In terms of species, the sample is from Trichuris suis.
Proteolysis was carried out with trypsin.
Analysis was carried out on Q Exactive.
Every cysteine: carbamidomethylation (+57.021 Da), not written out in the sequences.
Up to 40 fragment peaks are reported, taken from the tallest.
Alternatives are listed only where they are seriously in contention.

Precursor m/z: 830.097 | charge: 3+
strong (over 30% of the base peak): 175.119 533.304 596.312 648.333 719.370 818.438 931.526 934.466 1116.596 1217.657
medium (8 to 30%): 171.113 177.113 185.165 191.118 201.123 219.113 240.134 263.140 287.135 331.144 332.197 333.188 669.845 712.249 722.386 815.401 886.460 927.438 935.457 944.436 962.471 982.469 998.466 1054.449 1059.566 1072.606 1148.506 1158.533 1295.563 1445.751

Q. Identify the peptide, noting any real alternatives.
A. VCAINSGIEVDITGQIVADSIGTR (firm)

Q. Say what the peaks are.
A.
- 175.119: y1
- 333.188: y3
- 533.304: y5
- 648.333: y6
- 719.370: y7
- 818.438: y8
- 931.526: y9
- 1059.566: y10
- 1116.596: y11
- 1217.657: y12
- 1445.751: y14
- 331.144: b3
- 815.401: b8
- 944.436: b9
- 1158.533: b11
- 927.438: b9-NH3
- 171.113: internal-GI
- 201.123: internal-SI
- 287.135: internal-TGQ

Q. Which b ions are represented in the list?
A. b3, b8, b9 and b11.

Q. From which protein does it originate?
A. Uncharacterized protein (M513_01126, A0A085MKZ7), residues 338 to 361.

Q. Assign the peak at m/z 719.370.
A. Ion: y7. m/z: 719.370. Corresponds to the last 7 residues (ADSIGTR), charge 1+.